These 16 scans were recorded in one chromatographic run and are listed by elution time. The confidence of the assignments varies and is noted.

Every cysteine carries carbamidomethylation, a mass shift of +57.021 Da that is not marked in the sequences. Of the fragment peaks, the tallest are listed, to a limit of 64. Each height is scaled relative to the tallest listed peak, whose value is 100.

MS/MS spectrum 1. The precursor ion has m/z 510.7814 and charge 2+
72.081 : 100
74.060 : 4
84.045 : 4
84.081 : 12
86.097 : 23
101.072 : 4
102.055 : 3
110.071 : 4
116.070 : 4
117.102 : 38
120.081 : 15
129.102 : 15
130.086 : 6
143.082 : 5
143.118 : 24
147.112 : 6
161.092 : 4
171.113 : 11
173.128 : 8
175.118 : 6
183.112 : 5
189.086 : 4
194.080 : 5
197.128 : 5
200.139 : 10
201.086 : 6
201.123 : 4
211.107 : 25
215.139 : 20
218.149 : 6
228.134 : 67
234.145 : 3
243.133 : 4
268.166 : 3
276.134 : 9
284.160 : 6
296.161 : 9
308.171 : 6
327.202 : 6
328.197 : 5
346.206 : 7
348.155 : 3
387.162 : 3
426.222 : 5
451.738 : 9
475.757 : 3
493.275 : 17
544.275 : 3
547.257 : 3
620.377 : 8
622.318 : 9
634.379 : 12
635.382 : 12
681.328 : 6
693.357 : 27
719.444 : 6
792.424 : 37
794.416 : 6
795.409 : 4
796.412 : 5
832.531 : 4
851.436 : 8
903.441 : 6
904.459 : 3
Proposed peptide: VQVAEFQAK selected as M+1
Estimated probability: 99%
Monoisotopic mass: 1018.5447 Da
Bond coverage: 7 of 8
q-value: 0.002
Observed mass: 1019.548 Da (M+1 peak)
Identified fragments:
- imm. V, 72.08
- imm. E-H2O, 84.05
- imm. K-NH3, 84.08
- imm. Q, 101.07
- imm. E, 102.06
- imm. F, 120.08
- y1-H2O, 129.10
- y1-NH3, 130.09
- internal VA-CO, 143.12
- y1, 147.11
- internal VA, 171.11
- a2, 200.14
- internal AE, 201.09
- y2-NH3, 201.12
- b2-NH3, 211.11
- y2, 218.15
- b2, 228.13
- internal FQ, 276.13
- b3, 327.20
- y3-H2O, 328.20
- y3, 346.21
- internal AEF, 348.16
- y8-H2O²⁺, 451.74
- y4, 493.28
- y5, 622.32
- y6, 693.36
- y7, 792.42

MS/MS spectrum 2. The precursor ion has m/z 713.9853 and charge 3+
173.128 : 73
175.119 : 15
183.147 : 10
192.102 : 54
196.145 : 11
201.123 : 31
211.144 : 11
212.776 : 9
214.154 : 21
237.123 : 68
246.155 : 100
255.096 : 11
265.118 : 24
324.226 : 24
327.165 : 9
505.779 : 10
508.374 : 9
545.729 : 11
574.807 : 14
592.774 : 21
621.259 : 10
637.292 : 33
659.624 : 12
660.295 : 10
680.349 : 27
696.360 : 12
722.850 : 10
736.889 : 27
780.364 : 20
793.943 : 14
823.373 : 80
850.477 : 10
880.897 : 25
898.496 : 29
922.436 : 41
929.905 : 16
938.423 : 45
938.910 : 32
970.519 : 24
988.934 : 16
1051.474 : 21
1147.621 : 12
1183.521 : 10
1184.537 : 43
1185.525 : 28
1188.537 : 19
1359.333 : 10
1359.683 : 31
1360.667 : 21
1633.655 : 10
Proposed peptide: YTDSNN(deam)KQHEVWFEDAR
Estimated probability: 95%
Monoisotopic mass: 2138.9294 Da
Precursor mass error: +2.2 ppm
Bond coverage: 12 of 16
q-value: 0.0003
Observed mass: 2138.934 Da
Identified fragments:
- y1, 175.12
- a2, 237.12
- y2, 246.16
- b2, 265.12
- y5, 637.29
- y16³⁺, 659.62
- y11²⁺, 722.85
- y12²⁺, 780.36
- y6, 823.37
- y14²⁺, 880.90
- y7, 922.44
- y15-NH3²⁺, 929.91
- y15²⁺, 938.42
- y16²⁺, 988.93
- y8, 1051.47
- y9, 1188.54

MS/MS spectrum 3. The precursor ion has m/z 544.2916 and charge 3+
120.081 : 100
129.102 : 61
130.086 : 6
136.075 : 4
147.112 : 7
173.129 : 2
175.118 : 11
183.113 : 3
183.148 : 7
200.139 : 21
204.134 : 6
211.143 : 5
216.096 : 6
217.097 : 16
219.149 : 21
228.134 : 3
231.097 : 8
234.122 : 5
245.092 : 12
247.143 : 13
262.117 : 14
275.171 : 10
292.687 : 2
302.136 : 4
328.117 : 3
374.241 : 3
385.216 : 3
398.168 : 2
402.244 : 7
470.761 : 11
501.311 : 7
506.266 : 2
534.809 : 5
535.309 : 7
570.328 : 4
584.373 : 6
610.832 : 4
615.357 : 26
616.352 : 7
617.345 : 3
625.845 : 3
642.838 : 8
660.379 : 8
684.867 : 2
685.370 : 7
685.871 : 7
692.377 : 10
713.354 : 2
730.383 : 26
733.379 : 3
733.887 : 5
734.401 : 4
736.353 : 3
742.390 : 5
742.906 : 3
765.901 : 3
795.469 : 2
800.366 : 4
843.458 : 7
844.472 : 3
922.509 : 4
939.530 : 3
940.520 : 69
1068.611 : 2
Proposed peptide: FNTEAKPLN(deam)NVNIR
Estimated probability: 98%
Monoisotopic mass: 1629.8475 Da
Precursor mass error: +3.4 ppm
Bond coverage: 11 of 13
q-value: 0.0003
Observed mass: 1629.853 Da
Identified fragments:
- imm. F, 120.08
- y1, 175.12
- internal PL-CO, 183.15
- internal AK, 200.14
- internal PL, 211.14
- internal NT, 216.10
- internal NI, 228.13
- internal TE, 231.10
- a2, 234.12
- b2-NH3, 245.09
- b2, 262.12
- y3-NH3, 385.22
- y3, 402.24
- y8²⁺, 470.76
- y4, 501.31
- y9²⁺, 534.81
- y9²⁺ isotope, 535.31
- y10²⁺, 570.33
- y5, 615.36
- y11-H2O²⁺, 625.85
- y12²⁺, 685.37
- y12²⁺ isotope, 685.87
- y6-NH3, 713.35
- y6, 730.38
- y13-H2O²⁺, 733.38
- y13-NH3²⁺, 733.89
- y13²⁺, 742.39
- y7, 843.46
- y8, 940.52
- y9, 1068.61

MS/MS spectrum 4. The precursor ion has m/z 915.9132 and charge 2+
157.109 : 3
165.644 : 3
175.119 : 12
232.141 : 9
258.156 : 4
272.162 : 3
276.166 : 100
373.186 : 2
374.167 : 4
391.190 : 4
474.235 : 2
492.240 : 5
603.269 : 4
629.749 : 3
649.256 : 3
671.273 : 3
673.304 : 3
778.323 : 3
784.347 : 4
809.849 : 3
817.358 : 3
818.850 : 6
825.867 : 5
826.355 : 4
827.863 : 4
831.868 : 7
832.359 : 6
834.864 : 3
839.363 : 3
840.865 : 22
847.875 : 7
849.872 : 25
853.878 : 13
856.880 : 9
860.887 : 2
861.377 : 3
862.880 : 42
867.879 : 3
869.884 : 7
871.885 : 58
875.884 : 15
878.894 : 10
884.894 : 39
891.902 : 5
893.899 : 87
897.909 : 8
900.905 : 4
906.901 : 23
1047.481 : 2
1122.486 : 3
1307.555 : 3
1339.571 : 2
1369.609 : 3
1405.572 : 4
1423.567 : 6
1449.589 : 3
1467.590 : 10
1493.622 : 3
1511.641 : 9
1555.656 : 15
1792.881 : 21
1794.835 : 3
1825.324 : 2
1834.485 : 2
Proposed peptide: GITISTAHVEYETDTR with a calcium ion in place of two protons (+37.947 Da) (unlocalised)
Estimated probability: 40%
Observed mass: 1829.812 Da
Identified fragments:
- y1-H2O, 157.11
- y1, 175.12
- y2-H2O, 258.16
- b3, 272.16
- y2, 276.17
- y3-H2O, 373.19
- y3-NH3, 374.17
- y3, 391.19
- y4-H2O, 474.24
- y4, 492.24
- y5-H2O, 603.27
- y10²⁺, 629.75
- y11-H2O²⁺, 671.27
- b14²⁺, 778.32
- y6, 784.35
- y15-NH3²⁺, 878.89
- prec-H2O²⁺, 906.90
- b10, 1047.48
- b12, 1339.57
- b14, 1555.66

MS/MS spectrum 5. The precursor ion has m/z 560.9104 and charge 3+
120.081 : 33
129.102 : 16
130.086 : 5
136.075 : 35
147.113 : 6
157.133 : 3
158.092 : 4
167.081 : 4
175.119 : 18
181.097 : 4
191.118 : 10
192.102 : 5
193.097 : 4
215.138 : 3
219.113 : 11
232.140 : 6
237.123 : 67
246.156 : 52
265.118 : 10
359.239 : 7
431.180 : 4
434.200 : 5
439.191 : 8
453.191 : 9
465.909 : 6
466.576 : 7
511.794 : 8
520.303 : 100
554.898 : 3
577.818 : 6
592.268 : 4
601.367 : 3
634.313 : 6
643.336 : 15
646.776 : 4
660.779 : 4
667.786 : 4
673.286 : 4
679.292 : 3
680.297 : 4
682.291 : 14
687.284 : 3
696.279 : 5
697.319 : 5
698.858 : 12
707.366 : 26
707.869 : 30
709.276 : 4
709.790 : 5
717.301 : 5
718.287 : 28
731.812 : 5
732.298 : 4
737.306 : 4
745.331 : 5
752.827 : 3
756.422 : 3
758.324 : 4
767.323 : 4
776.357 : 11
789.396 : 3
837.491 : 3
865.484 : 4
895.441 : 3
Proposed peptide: FAAYALTEPSSGSDAR plus a calcium ion in place of two protons (+37.947 Da), site not determined
Estimated probability: 90%
Observed mass: 1679.709 Da
Identified fragments:
- imm. F, 120.08
- imm. Y, 136.08
- y1-NH3, 158.09
- y1, 175.12
- y3²⁺, 181.10
- a2, 191.12
- b2, 219.11
- y2, 246.16
- prec-H2O³⁺, 554.90
- y6, 592.27
- y7, 679.29
- y13-H2O²⁺, 687.28
- y13²⁺, 696.28
- y14²⁺, 731.81
- y15-H2O²⁺, 758.32
- y15²⁺, 767.32
- y8, 776.36

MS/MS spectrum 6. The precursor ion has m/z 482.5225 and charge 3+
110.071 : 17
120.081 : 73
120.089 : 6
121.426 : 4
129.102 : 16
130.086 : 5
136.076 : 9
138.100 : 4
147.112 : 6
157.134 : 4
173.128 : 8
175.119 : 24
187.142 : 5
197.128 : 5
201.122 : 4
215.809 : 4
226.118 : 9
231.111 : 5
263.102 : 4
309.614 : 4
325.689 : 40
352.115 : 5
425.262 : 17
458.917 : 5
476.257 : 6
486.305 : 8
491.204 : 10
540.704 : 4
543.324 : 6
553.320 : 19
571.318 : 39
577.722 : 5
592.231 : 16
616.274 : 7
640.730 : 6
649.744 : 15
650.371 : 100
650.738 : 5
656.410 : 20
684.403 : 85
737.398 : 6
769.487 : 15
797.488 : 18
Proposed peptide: FDSDVEVDYYR + a calcium ion in place of two protons (+37.947 Da) (site open)
Estimated probability: 60%
Observed mass: 1444.546 Da
Identified fragments:
- imm. F, 120.08
- imm. Y, 136.08
- y1, 175.12
- b2, 263.10
- y7²⁺, 491.20
- y9²⁺, 592.23
- y4, 616.27
- y10²⁺, 649.74

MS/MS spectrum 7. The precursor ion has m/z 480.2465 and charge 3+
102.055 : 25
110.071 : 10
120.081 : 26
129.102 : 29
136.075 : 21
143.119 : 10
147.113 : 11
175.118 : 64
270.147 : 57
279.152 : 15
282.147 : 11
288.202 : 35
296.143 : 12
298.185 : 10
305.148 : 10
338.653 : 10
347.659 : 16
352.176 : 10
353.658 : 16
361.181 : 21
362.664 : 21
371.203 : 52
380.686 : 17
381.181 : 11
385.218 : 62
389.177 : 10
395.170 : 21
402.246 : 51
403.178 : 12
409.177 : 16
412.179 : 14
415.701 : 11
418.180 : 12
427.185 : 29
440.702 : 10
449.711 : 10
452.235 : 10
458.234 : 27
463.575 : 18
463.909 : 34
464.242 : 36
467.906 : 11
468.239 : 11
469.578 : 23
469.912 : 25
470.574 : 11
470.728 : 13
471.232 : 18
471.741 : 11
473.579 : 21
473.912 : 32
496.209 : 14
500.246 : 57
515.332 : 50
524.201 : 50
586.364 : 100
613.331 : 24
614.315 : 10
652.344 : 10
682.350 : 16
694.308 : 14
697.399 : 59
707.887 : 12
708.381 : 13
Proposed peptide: RVDELSEALNLR with an aluminium ion in place of three protons (+23.958 Da) (unlocalised)
Estimated probability: 90%
Observed mass: 1437.718 Da
Identified fragments:
- imm. E, 102.06
- b2-NH3²⁺, 120.08
- y1, 175.12
- y2, 288.20
- y6-H2O²⁺, 361.18
- b3, 371.20
- y3-NH3, 385.22
- y3, 402.25
- b7-H2O²⁺, 418.18
- b7²⁺, 427.19
- b4, 500.25
- y4, 515.33
- y5, 586.36
- b5, 613.33
- b6-H2O, 682.35

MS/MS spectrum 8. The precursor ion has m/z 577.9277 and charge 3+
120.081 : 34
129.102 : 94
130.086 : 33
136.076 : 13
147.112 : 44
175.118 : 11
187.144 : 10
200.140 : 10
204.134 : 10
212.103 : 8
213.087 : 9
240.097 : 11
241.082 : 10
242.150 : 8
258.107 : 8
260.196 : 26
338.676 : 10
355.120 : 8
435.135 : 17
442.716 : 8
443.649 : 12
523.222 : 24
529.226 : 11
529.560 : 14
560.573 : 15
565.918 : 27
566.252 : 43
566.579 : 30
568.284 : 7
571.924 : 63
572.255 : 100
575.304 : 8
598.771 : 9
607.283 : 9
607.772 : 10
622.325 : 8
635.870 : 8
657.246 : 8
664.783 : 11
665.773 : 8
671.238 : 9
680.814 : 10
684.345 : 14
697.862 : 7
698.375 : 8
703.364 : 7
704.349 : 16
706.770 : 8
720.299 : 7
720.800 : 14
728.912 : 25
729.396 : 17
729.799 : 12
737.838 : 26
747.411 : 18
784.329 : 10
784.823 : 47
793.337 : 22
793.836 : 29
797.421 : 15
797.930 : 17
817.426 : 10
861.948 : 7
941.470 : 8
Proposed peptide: QENFAEEVMNQVKK plus a calcium ion in place of two protons (+37.947 Da), site not determined
Estimated probability: 40%
Observed mass: 1730.761 Da
Identified fragments:
- imm. F, 120.08
- y1-H2O, 129.10
- y1-NH3, 130.09
- y1, 147.11
- b2-H2O, 240.10
- b2-NH3, 241.08
- b2, 258.11
- b3-NH3, 355.12
- prec-H2O³⁺, 571.92
- prec-NH3³⁺, 572.26
- y10-NH3²⁺, 598.77
- y10²⁺, 607.28
- y11²⁺, 680.81
- y12²⁺, 737.84
- y6, 747.41
- b13-H2O²⁺, 784.33
- b13-NH3²⁺, 784.82
- b13²⁺, 793.34
- y13-NH3²⁺, 793.84

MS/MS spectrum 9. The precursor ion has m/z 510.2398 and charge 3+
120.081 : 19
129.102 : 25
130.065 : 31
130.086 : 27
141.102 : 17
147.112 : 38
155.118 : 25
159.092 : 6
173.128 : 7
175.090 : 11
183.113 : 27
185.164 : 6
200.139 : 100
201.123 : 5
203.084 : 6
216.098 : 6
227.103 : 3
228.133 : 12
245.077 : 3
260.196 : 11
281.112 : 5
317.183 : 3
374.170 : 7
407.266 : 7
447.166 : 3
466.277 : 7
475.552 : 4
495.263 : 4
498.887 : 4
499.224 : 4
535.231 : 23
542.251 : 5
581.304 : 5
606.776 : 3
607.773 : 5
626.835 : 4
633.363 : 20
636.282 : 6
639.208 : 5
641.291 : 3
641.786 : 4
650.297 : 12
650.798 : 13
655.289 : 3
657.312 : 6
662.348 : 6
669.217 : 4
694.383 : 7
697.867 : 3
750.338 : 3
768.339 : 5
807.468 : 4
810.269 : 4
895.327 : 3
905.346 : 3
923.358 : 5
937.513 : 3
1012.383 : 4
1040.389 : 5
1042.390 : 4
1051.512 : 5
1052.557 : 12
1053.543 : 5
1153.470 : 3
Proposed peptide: NISGANWEPEFIK + an aluminium ion in place of three protons (+23.958 Da) (site open)
Estimated probability: 90%
Observed mass: 1527.698 Da
Identified fragments:
- imm. F, 120.08
- y1-H2O, 129.10
- y1-NH3, 130.09
- y1, 147.11
- imm. W, 159.09
- internal IS-CO, 173.13
- internal IS-H2O, 183.11
- a2, 200.14
- internal IS, 201.12
- internal SGA, 216.10
- internal PE, 227.10
- b2, 228.13
- y2, 260.20
- y5²⁺, 317.18
- internal PEF, 374.17
- y3, 407.27
- y8-NH3²⁺, 535.23
- y10²⁺, 607.77
- y5, 633.36

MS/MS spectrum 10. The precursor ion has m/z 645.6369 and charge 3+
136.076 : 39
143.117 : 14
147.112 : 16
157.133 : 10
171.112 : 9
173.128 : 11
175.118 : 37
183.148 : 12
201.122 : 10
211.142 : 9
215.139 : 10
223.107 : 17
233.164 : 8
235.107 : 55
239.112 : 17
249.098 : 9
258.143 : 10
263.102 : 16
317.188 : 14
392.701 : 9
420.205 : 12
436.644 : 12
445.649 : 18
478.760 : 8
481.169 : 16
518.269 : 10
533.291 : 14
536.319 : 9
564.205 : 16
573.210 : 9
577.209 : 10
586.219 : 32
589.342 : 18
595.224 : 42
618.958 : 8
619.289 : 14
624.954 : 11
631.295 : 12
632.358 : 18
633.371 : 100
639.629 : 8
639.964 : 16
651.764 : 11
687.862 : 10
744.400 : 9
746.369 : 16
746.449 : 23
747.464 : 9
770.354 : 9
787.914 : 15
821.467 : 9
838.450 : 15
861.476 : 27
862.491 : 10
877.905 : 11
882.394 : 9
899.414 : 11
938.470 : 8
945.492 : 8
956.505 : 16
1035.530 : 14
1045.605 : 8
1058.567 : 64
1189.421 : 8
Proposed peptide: HTSQPADDALDIPTFLR with a calcium ion in place of two protons (+37.947 Da) (unlocalised)
Estimated probability: 90%
Observed mass: 1933.889 Da
Identified fragments:
- y1, 175.12
- b2, 239.11
- y5²⁺, 317.19
- b8-H2O²⁺, 436.64
- b8²⁺, 445.65
- b9²⁺, 481.17
- y4, 536.32
- b11-H2O²⁺, 586.22
- b11²⁺, 595.22
- y5, 633.37
- prec-H2O³⁺, 639.63
- prec-NH3³⁺, 639.96
- b12²⁺, 651.76
- y6, 746.45
- y7, 861.48
- y16²⁺, 899.41
- y9, 1045.61
- b11, 1189.42

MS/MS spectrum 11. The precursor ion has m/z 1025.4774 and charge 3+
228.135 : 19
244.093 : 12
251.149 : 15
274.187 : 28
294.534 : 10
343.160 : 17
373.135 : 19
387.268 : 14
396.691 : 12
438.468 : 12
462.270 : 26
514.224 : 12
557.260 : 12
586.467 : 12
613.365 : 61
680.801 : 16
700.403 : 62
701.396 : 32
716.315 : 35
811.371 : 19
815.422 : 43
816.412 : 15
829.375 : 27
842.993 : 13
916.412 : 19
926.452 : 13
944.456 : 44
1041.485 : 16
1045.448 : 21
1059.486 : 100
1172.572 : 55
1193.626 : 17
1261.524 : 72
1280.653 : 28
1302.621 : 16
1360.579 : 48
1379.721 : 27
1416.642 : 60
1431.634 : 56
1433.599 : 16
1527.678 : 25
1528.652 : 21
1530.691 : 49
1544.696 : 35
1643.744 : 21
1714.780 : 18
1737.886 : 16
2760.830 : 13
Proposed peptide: HLFTN(deam)GSASETDVAVQDEIDEDSPEIVR
Estimated probability: 90%
Monoisotopic mass: 3073.4000 Da
Precursor mass error: +3.4 ppm
Bond coverage: 17 of 27
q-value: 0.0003
Observed mass: 3073.410 Da
Identified fragments:
- internal VQ, 228.14
- internal QD, 244.09
- b2, 251.15
- y2, 274.19
- internal VQD, 343.16
- internal QDE, 373.14
- y3, 387.27
- b10-H2O²⁺, 514.22
- y5, 613.37
- b13²⁺, 680.80
- y6, 700.40
- b14²⁺, 716.32
- b8-H2O, 811.37
- y7, 815.42
- b8, 829.38
- b9, 916.41
- y8-H2O, 926.45
- y8, 944.46
- y9-H2O, 1041.49
- b10, 1045.45
- y9, 1059.49
- y10, 1172.57
- b12, 1261.52
- b13, 1360.58
- y12, 1416.64
- b14, 1431.63
- y13-NH3, 1527.68
- b15, 1530.69
- y13, 1544.70
- y14, 1643.74
- y15, 1714.78

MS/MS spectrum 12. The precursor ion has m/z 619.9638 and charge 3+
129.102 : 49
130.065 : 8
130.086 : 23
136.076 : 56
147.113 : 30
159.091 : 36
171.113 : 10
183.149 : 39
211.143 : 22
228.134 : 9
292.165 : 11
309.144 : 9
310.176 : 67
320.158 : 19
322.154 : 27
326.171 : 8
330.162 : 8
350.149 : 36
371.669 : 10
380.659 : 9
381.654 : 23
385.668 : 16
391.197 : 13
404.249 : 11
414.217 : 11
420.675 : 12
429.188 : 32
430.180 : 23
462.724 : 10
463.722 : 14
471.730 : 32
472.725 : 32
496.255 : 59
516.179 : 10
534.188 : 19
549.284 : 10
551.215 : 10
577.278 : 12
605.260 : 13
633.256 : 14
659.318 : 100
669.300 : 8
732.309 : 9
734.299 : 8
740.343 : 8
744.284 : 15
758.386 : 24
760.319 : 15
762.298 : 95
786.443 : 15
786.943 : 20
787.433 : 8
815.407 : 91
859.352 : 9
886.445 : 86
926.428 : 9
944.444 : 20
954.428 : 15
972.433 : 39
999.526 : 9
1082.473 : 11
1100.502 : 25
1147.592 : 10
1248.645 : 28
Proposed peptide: no confident match
Observed mass: 1856.870 Da

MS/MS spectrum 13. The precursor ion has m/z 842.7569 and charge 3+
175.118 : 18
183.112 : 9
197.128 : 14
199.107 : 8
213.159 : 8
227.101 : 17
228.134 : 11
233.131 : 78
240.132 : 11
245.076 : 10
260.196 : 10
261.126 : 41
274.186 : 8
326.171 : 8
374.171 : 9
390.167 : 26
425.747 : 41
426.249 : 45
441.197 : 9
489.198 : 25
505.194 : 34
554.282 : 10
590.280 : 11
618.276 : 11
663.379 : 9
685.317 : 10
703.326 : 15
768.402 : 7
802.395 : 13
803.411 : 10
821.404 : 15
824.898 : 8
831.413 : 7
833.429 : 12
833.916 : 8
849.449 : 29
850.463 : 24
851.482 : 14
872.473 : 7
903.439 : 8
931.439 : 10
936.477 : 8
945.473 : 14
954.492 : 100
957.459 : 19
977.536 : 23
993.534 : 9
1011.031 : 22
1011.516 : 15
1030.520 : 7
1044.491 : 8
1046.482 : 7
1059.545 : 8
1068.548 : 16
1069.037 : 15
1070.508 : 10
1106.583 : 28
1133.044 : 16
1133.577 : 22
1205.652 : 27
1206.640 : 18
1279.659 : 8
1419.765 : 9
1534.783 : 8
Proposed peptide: M(ox)LEDLPEFDTLVEKGEFQQIK selected as M+1
Estimated probability: 99%
Monoisotopic mass: 2524.2407 Da
Bond coverage: 12 of 20
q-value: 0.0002
Observed mass: 2525.249 Da (M+1 peak)
Identified fragments:
- b2-CH4SO, 197.13
- internal PE-CO, 199.11
- internal LV, 213.16
- internal PE, 227.10
- a2, 233.13
- internal ED, 245.08
- y2, 260.20
- b2, 261.13
- b3-CH4SO, 326.17
- internal PEF, 374.17
- b3, 390.17
- b4-CH4SO, 441.20
- internal PEFD, 489.20
- b4, 505.19
- b5-CH4SO, 554.28
- a5, 590.28
- b5, 618.28
- y5, 663.38
- internal PEFDTL, 703.33
- y7, 849.45
- y16-H2O²⁺, 945.47
- y16²⁺, 954.49
- y8, 977.54
- y17²⁺, 1011.03
- y18-H2O²⁺, 1059.55
- y18²⁺, 1068.55
- y9, 1106.58
- y10, 1205.65
- y12, 1419.77
- y13, 1534.78

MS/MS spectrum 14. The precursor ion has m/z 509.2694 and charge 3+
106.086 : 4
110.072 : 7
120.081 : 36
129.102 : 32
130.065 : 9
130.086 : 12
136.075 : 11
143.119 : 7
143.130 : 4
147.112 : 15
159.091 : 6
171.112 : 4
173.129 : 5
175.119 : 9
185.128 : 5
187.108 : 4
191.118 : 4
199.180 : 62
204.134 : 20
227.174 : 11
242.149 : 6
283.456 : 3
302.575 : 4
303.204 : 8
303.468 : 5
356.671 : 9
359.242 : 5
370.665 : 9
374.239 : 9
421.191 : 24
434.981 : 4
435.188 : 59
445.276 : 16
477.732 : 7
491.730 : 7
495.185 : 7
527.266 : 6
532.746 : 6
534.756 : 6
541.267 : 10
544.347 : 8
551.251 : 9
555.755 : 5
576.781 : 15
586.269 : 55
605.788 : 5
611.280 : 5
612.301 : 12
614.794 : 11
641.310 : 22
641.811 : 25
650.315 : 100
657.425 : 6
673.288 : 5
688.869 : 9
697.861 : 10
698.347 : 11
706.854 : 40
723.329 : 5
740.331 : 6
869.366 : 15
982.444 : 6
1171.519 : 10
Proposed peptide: LIAFQEEIVAAVGK and a calcium ion in place of two protons (+37.947 Da), position not fixed by the fragments
Estimated probability: 90%
Observed mass: 1524.786 Da
Identified fragments:
- imm. F, 120.08
- y1-H2O, 129.10
- y1-NH3, 130.09
- internal VA-CO, 143.12
- y1, 147.11
- internal VA, 171.11
- internal IA, 185.13
- y2-NH3, 187.11
- a2, 199.18
- y2, 204.13
- b2, 227.17
- internal VAA, 242.15
- y3, 303.20
- y4, 374.24
- b4, 445.28
- y10-NH3²⁺, 532.75
- y10²⁺, 541.27
- y6, 544.35
- y11-H2O²⁺, 605.79
- y11²⁺, 614.79
- y12-H2O²⁺, 641.31
- y12-NH3²⁺, 641.81
- y12²⁺, 650.32
- y7, 657.43
- y13-H2O²⁺, 697.86
- y13-NH3²⁺, 698.35
- y13²⁺, 706.85
- b6, 740.33
- b7, 869.37
- b8, 982.44

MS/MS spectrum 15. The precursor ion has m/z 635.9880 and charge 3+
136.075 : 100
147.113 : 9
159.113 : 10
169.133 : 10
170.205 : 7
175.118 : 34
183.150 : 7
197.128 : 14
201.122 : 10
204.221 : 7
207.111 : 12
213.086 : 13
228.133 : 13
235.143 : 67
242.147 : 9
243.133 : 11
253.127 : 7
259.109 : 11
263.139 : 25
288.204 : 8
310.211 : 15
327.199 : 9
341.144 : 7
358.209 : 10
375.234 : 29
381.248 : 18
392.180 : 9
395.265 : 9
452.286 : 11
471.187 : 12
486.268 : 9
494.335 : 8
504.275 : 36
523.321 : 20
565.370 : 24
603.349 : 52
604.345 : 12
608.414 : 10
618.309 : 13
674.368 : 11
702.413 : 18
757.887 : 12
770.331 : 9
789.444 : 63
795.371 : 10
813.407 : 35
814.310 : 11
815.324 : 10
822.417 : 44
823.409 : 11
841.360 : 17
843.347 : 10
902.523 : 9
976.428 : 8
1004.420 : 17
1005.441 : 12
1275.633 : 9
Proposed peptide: YVELQDAYISVVESLR, carrying a sodium ion in place of a proton (+21.982 Da) at an undetermined site
Estimated probability: 90%
Observed mass: 1904.942 Da
Identified fragments:
- imm. Y, 136.08
- y1, 175.12
- internal IS, 201.12
- a2, 235.14
- internal LQ, 242.15
- internal EL, 243.13
- b2, 263.14
- y2, 288.20
- y3-NH3, 358.21
- y3, 375.23
- b3, 392.18
- y4-H2O, 486.27
- y4, 504.28
- y5, 603.35
- y6, 702.41
- y13²⁺, 757.89
- b6, 770.33
- y7, 789.44
- y14-H2O²⁺, 813.41
- y14²⁺, 822.42
- b7, 841.36
- y8, 902.52
- b8, 1004.42

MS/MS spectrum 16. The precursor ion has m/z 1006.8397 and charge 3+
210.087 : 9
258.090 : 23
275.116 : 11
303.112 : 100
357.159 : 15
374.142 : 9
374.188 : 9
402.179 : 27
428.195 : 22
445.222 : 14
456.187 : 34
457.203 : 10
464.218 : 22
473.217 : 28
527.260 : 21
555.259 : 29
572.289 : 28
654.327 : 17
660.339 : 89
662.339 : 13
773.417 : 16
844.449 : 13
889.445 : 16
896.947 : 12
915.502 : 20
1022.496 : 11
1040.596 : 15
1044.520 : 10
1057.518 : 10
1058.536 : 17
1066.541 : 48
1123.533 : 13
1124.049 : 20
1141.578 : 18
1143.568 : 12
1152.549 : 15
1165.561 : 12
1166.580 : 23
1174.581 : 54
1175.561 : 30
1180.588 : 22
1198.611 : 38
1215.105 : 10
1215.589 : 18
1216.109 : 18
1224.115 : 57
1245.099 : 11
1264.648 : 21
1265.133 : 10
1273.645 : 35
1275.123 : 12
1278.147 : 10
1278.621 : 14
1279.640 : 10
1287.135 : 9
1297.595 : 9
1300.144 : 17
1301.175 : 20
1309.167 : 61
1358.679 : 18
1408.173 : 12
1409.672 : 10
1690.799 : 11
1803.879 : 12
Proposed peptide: unidentified
Observed mass: 3017.497 Da

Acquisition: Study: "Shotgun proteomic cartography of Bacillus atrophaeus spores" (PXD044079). Sample organism: Bacillus atrophaeus ATCC 9372. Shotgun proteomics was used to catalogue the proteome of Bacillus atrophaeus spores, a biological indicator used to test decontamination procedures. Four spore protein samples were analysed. Digested with trypsin. Instrument of acquisition: Q Exactive HF.